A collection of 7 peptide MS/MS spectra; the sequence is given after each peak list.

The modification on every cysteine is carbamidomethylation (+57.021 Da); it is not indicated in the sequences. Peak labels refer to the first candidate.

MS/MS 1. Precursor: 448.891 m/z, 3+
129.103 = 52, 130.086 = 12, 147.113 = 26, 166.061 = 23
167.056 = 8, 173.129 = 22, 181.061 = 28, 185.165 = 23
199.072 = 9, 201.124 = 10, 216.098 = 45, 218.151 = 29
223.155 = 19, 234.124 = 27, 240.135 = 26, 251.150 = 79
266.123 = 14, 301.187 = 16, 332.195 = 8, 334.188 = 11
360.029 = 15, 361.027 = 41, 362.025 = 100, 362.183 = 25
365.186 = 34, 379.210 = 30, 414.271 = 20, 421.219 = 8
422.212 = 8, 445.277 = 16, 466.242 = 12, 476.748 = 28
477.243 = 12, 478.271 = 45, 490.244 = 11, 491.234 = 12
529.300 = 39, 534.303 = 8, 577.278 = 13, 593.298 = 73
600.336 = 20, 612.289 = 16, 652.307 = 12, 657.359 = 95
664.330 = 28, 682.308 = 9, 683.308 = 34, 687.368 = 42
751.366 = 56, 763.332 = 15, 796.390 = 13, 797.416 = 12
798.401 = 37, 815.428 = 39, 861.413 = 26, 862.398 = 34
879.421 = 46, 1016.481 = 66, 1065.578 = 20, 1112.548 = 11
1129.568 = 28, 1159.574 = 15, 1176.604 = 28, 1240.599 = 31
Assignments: y1 +K = 147.113, y2 +A = 218.151, y3 +M[+15.9949] = 365.186, y4 +L = 478.271, y5 +D = 593.298, y6 +A = 664.330, y7 +S = 751.366, y8 +Q = 879.421, y9 +H = 1016.481, y10 +L = 1129.568, b2 +SQ = 216.098, b4 +LH = 466.242, y1-H2O = 129.103, y1-NH3 = 130.086, y2-NH3 = 201.124, y4-CH4SO = 414.271, y5-CH4SO = 529.300, y6-CH4SO = 600.336, y7-CH4SO = 687.368, y8-CH4SO = 815.428, y8-H2O = 861.413, y8-NH3 = 862.398, y10-NH3 = 1112.548, y11-NH3 = 1240.599, b2-NH3 = 199.072, b5-NH3 = 577.278, a3 = 301.187, QLH internal = 379.210
Plausible peptides: {"SQLHQSADLM[+15.9949]AK": "almost certain"}

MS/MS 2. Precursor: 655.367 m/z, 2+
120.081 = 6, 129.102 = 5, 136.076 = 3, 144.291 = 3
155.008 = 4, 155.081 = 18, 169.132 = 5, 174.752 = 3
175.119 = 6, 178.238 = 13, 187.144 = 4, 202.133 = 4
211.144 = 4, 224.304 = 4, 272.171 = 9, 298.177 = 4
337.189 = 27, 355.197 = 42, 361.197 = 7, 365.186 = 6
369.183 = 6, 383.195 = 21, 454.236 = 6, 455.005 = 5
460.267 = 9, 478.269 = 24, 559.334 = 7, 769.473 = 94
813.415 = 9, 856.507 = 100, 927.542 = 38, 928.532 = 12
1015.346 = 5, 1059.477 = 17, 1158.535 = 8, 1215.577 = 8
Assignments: y1 +R = 175.119, y2 +W = 361.197, y3 +V = 460.267, y4 +V = 559.334, y6 +PI = 769.473, y7 +S = 856.507, y8 +A = 927.542, b4 = 383.195, b5 +A = 454.236, b4-H2O = 365.186, a4 = 355.197, PI internal = 211.144, SPI internal = 298.177
Plausible peptides: {"[-17.0265]-QGTIASPIVVWR": "almost certain"}

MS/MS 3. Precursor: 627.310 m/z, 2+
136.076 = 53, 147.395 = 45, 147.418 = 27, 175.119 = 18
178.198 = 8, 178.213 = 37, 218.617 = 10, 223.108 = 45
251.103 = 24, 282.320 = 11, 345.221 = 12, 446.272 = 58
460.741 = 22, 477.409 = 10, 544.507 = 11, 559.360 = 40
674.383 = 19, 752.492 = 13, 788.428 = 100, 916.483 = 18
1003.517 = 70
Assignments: y1 +R = 175.119, y3 +AV = 345.221, y4 +T = 446.272, y5 +I = 559.360, y6 +D = 674.383, y7 +N = 788.428, y8 +Q = 916.483, y9 +S = 1003.517, b2 +YS = 251.103, a2 = 223.108, immonium Y = 136.076
Plausible peptides: {"YSSQNDITAVR": "almost certain"}

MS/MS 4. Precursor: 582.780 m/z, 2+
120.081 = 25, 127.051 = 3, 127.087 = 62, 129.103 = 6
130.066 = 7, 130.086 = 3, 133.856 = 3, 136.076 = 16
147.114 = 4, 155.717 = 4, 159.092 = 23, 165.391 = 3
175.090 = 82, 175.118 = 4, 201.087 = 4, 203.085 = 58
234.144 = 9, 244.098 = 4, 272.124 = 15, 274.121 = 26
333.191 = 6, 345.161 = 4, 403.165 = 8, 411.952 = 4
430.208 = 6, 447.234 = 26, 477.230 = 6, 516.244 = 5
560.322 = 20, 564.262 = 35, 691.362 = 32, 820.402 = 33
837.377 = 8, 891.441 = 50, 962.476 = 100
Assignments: y1 +K = 147.114, y2 +W = 333.191, y3 +N = 447.234, y4 +I = 560.322, y5 +M = 691.362, y6 +E = 820.402, y7 +A = 891.441, y8 +A = 962.476, b2 +AM = 203.085, b3 +A = 274.121, b4 +A = 345.161, y1-H2O = 129.103, y1-NH3 = 130.086, y3-NH3 = 430.208, a2 = 175.090, AE internal = 201.087, AAE internal = 272.124, MAAE internal = 403.165, immonium W = 159.092
Plausible peptides: {"AMAAEMINWK": "almost certain"}

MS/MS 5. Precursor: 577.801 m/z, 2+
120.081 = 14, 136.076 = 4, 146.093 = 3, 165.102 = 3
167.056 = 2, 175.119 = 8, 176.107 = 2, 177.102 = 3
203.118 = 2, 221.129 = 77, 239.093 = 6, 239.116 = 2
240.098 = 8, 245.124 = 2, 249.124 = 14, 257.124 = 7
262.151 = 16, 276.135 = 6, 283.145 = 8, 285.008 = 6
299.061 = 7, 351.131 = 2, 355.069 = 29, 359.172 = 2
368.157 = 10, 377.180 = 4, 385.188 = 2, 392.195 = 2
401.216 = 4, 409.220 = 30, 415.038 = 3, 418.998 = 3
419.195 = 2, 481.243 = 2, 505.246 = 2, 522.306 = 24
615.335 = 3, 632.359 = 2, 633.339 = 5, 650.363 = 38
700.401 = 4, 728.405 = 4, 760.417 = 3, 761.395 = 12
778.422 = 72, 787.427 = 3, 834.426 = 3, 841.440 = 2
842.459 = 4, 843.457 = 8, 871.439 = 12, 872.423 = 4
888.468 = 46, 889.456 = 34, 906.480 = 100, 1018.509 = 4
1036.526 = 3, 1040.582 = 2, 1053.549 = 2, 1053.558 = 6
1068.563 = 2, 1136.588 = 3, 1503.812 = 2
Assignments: y1 +R = 175.119, y2 +S = 262.151, y3 +F = 409.220, y4 +L = 522.306, y5 +Q = 650.363, y6 +Q = 778.422, y7 +Q = 906.480, y8 +F = 1053.549, b2 +TF = 249.124, b3 +Q = 377.180, b4 +Q = 505.246, y2-NH3 = 245.124, y3-NH3 = 392.195, y5-H2O = 632.359, y5-NH3 = 633.339, y6-H2O = 760.417, y6-NH3 = 761.395, y7-H2O = 888.468, y7-NH3 = 889.456, y8-NH3 = 1036.526, b3-H2O = 359.172, a2 = 221.129, QQ internal = 257.124, FQ internal = 276.135, immonium F = 120.081
Plausible peptides: {"TFQQQLFSR": "almost certain"}

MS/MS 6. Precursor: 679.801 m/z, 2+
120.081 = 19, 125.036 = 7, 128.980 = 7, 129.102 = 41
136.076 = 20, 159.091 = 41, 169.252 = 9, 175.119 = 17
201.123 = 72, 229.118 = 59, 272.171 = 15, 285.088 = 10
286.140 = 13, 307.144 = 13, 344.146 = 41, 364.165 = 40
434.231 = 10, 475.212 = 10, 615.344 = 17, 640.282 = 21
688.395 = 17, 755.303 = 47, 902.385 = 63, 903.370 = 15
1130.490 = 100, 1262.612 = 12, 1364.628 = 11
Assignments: y2 +CK = 307.144, y3 +G = 364.165, y5 +FE = 640.282, y6 +D = 755.303, y7 +F = 902.385, y9 +DL = 1130.490, b2 +VE = 229.118, b3 +D = 344.146, y1-H2O = 129.102, a2 = 201.123, immonium F = 120.081
Plausible peptides: {"VEDLFDFEGCK": "almost certain"}

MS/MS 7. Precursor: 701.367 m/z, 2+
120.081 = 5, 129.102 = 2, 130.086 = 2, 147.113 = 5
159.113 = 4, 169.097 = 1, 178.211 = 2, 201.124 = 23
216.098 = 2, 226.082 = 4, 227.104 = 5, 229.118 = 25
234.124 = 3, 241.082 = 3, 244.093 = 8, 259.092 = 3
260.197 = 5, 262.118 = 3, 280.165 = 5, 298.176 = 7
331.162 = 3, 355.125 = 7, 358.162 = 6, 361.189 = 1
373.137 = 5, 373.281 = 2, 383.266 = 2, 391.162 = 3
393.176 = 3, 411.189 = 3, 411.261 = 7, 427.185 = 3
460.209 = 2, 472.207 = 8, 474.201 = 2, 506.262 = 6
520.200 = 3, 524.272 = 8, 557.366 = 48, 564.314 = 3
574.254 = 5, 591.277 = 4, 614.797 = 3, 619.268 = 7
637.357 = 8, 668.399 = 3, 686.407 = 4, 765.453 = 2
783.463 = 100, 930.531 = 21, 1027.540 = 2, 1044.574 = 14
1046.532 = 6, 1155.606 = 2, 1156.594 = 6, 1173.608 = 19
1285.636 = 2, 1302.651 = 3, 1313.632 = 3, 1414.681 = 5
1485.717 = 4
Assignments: y1 +K = 147.113, y2 +I = 260.197, y3 +I = 373.281, y5 +PS = 557.366, y6 +E = 686.407, y7 +P = 783.463, y8 +F = 930.531, y9 +N = 1044.574, y10 +E = 1173.608, y11 +E = 1302.651, b2 +VE = 229.118, b3 +E = 358.162, b4 +N = 472.207, b5 +F = 619.268, y1-H2O = 129.102, y1-NH3 = 130.086, y6-H2O = 668.399, y7-H2O = 765.453, y9-NH3 = 1027.540, y10-H2O = 1155.606, y10-NH3 = 1156.594, y11-NH3 = 1285.636, a2 = 201.124, a5 = 591.277, EN-CO internal = 216.098, EN-H2O internal = 226.082, PE internal = 227.104, NF-CO internal = 234.124, EE-H2O internal = 241.082, EN internal = 244.093, EE internal = 259.092, NF internal = 262.118, PSI-H2O internal = 280.165, PSI internal = 298.176, EEN-H2O internal = 355.125, EEN internal = 373.137, ENF internal = 391.162, PEPS internal = 411.189, PSII internal = 411.261, PEPSI internal = 524.272, PEPSII internal = 637.357, immonium F = 120.081
Plausible peptides: {"VEENFPEPSIIK": "almost certain"}

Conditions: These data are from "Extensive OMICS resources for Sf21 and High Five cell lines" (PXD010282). Species in the dataset: Spodoptera frugiperda and Trichoplusia ni. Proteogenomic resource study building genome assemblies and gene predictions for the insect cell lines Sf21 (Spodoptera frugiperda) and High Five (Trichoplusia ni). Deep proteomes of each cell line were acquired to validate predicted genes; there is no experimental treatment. The enzyme used for digestion was trypsin. Processing: isotope clusters collapsed and converted to charge 1; other peaks left as measured.